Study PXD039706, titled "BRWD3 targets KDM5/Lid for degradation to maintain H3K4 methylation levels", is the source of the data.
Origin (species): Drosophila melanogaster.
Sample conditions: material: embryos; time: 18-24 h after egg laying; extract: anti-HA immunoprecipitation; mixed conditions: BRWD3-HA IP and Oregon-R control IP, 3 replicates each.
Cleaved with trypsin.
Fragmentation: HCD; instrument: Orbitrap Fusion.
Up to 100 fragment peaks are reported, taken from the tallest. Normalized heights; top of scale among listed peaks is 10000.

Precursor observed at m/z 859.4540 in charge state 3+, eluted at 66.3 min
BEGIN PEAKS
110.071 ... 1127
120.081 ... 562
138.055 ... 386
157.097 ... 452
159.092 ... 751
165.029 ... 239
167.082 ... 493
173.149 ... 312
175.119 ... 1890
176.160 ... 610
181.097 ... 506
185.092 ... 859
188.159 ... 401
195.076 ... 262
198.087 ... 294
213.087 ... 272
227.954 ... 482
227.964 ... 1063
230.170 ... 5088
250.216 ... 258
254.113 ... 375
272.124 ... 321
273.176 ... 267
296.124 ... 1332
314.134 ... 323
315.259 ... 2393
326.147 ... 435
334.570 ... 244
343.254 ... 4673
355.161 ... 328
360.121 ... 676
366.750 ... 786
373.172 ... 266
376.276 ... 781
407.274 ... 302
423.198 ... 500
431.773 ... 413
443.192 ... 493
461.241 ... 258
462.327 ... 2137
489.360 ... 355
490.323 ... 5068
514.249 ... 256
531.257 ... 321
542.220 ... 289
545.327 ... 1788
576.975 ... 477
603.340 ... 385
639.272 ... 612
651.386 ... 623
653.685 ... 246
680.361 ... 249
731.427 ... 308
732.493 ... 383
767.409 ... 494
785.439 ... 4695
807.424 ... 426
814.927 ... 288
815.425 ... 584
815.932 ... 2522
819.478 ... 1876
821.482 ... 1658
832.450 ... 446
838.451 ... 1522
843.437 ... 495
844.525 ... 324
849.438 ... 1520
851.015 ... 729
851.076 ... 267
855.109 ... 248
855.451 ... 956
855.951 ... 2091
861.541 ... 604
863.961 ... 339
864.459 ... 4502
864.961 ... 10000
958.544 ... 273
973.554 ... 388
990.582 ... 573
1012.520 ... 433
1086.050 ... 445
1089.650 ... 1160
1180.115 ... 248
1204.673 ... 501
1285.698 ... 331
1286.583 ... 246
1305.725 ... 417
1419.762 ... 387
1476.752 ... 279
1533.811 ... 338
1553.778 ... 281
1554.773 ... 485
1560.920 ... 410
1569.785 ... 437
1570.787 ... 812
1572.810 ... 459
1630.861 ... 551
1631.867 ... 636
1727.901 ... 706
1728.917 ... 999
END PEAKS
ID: [+229.1629]-LFPM[+15.9949]DPPNNTDVEESIK[+229.1629]R [99%]
Modified residues: a TMT 6/10/11-plex tag on the N-terminus, oxidation on M4 and a TMT 6/10/11-plex tag on K17 | Elemental formula: C107[13C]8H184N26[15N]2O36S | Theoretical neutral mass: 2575.3358 Da | Share of listed intensity explained: 57% | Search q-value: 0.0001 | Measured neutral mass: 2575.340 Da | Order not fixed by the main ion series: P3-D5, S15-K17
Ion assignments:
120.081,F immonium
175.119,y1
185.092,internal DP-CO
213.087,internal DP
230.170,whole tag
315.259,a1
326.147,internal PNN
343.254,b1
360.121,internal PM[+15.9949]D
366.750,y4++
423.198,internal PPNN
462.327,a2
490.323,b2
542.220,internal PNNTD
545.327,y7++
639.272,internal PPNNTD
732.493,y4
767.409,y11++
785.439,b5-CH4SO
807.424,y12-NH3++
815.932,y12++
849.438,b5
855.451,y13-H2O++
855.951,y13-NH3++
861.541,y5
864.459,y13++
973.554,y6-NH3
990.582,y6
1089.650,y7
1204.673,y8
1305.725,y9
1419.762,y10
1533.811,y11
1630.861,y12
1631.867,y12 M+1
1727.901,y13
1728.917,y13 M+1